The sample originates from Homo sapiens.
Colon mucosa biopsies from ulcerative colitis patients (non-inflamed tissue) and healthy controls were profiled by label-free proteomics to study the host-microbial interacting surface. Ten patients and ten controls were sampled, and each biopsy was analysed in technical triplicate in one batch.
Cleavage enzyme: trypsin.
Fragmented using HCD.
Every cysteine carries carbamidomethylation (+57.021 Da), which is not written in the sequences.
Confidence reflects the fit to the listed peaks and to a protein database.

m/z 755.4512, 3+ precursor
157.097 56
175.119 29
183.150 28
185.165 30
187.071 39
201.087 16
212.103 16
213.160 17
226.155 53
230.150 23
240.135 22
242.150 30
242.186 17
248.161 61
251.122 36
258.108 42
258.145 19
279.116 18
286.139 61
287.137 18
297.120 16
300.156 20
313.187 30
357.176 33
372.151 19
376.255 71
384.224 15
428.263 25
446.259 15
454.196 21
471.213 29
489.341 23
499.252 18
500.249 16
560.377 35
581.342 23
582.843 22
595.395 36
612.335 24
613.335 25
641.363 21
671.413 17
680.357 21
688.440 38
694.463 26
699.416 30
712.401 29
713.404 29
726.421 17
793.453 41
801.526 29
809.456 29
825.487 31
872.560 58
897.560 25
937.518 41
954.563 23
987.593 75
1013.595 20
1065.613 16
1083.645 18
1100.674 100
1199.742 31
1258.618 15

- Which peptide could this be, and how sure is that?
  {"VGEANPKLQKVLDALQAIKTK": 0.99}

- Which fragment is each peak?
  157.097 = b2, 185.165 = int(VL-CO), 187.071 = int(GE), 201.087 = int(EA), 212.103 = int(NP), 213.160 = int(VL), 226.155 = int(PK), 230.150 = y2-H2O, 242.150 = int(LQ), 242.186 = int(KL), 248.161 = y2, 258.108 = int(GEA), 258.145 = a3, 286.139 = b3, 300.156 = int(LDA), 313.187 = int(ALQ), 357.176 = b4, 372.151 = int(GEAN), 376.255 = y3, 384.224 = int(ALQA), 428.263 = y8-NH3 2+, 454.196 = b5-NH3, 471.213 = b5, 489.341 = y4, 560.377 = y5, 582.843 = b11 2+, 595.395 = int(PKLQK), 671.413 = y6-NH3, 688.440 = y6, 694.463 = int(PKLQKV), 801.526 = y7, 809.456 = b8, 872.560 = y8, 897.560 = y16 2+, 937.518 = b9, 987.593 = y9, 1065.613 = b10, 1083.645 = y10-NH3, 1100.674 = y10, 1199.742 = y11